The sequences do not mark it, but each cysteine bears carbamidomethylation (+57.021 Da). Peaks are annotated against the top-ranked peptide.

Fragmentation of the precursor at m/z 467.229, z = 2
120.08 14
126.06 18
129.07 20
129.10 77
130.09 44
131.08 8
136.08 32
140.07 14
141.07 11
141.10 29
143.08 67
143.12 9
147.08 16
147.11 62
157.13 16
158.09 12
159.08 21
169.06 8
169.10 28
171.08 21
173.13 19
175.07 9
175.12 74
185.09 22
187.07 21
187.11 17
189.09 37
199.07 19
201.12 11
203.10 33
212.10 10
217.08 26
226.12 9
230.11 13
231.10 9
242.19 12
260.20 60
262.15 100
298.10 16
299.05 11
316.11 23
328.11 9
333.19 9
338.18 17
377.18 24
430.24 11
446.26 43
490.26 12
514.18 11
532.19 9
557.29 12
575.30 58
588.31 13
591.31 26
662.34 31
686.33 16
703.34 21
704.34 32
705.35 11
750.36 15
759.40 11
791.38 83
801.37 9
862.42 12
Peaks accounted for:
147.11	y1 +K
260.20	y2 +L
446.26	y4 +GE
575.30	y5 +E
704.34	y6 +E
791.38	y7 +S
862.42	y8 +A
143.08	b2 +AA
230.11	b3 +S
129.10	y1-H2O
130.09	y1-NH3
242.19	y2-H2O
557.29	y5-H2O
686.33	y6-H2O
212.10	b3-H2O
298.10	EEG-H2O internal
316.11	EEG internal
Top hit: AASEEGELK
Confidence in the match: firm
Share of listed intensity explained: 41%
Precursor neutral mass: 932.443 Da
Order taken from the database: G6-E7

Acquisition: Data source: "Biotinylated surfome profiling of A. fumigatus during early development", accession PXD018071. The sample originates from Aspergillus fumigatus CEA10. The sample: strain: CEA10; extract: SDS buffer extract. Enzyme used for proteolysis: trypsin. Mass spectrometer: Q Exactive HF.